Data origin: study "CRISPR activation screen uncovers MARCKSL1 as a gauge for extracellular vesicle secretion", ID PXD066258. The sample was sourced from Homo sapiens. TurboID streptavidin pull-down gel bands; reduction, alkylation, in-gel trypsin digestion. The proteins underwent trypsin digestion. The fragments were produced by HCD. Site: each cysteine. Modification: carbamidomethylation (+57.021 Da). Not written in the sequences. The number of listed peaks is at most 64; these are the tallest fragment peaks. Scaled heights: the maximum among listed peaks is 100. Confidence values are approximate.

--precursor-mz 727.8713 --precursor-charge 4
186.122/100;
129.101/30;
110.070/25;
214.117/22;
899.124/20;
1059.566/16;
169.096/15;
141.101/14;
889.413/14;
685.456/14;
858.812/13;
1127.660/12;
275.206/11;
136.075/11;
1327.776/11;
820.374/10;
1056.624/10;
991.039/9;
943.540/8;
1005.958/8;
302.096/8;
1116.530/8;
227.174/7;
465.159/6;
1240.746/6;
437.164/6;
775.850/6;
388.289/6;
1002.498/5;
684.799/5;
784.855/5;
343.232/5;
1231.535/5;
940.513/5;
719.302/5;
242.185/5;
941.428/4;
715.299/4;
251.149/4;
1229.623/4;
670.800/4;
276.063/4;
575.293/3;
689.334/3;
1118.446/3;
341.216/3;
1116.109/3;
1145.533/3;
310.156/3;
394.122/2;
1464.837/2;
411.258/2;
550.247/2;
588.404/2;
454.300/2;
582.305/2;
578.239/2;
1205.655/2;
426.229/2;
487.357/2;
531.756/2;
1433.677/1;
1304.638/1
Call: NVADDYIHTAACLHSLALEEPTVIKK (99%)
Formula: C128H206N34O41S | Precursor mass error: -8.2 ppm | Intensity explained: 67% | Species: Homo sapiens
Fragment ions: imm(H) = 110.070 | y1-H2O+ = 129.101 | imm(Y) = 136.075 | a2+ = 186.122 | b2+ = 214.117 | internal IK = 242.185 | internal IH = 251.149 | y2+ = 275.206 | internal ADD = 302.096 | y6++ = 343.232 | y3+ = 388.289 | internal DDY = 394.122 | internal PTVI = 411.258 | internal ADDY = 465.159 | y4+ = 487.357 | y5+ = 588.404 | y6+ = 685.456 | y24+++ = 899.124 | y17++ = 940.513 | y8+ = 943.540 | y18++ = 991.039 | y9+ = 1056.624 | y19++ = 1059.566 | y20++ = 1116.109 | y10+ = 1127.660 | y11+ = 1240.746 | y12+ = 1327.776 | y13+ = 1464.837